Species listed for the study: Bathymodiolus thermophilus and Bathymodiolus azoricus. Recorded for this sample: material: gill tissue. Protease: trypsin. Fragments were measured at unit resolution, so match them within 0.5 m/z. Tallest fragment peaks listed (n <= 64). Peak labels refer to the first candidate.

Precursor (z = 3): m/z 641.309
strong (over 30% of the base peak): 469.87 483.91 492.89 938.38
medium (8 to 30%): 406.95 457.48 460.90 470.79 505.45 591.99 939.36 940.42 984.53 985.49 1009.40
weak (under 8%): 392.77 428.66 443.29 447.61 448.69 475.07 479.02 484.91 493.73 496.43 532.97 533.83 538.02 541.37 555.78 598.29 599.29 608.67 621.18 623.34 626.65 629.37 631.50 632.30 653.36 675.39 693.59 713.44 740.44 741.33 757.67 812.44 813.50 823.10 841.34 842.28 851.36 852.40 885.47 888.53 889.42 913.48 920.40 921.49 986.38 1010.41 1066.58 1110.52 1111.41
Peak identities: b9^2 = 492.89, y8^2 = 469.87, y8 = 938.38, b9-H2O^2 = 483.91, b8^2 = 457.48, y8 isotope = 939.36, b9 = 984.53, y9^2 or b14^3 = 505.45, b9 isotope = 985.49, b7^2 = 406.95, y8-H2O^2 = 460.90, y9 = 1009.40, b11^2 = 591.99, b8 = 913.48, y8-H2O = 920.40, b7 = 812.44, y9 isotope = 1010.41, b10^2 = 541.37, y8-H2O isotope = 921.49, y6 = 740.44, y7 = 841.34, y10^2 = 555.78, b7 isotope = 813.50, b6 = 713.44, y10 = 1110.52, y7 isotope = 842.28
Interpretation: KGHYLNVTAPTSDEMMK
Match probability: 99%
Lower-ranked matches: nothing close
Molecular formula: C82H132N22O27S2; Calculated monoisotopic mass: 1920.9074 Da; Intensity explained: 78%; Cleavages seen: 6 of 16; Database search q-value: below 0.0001; Precursor neutral mass: 1920.905 Da; Stretches of unproven order: K1-N6, S12-K17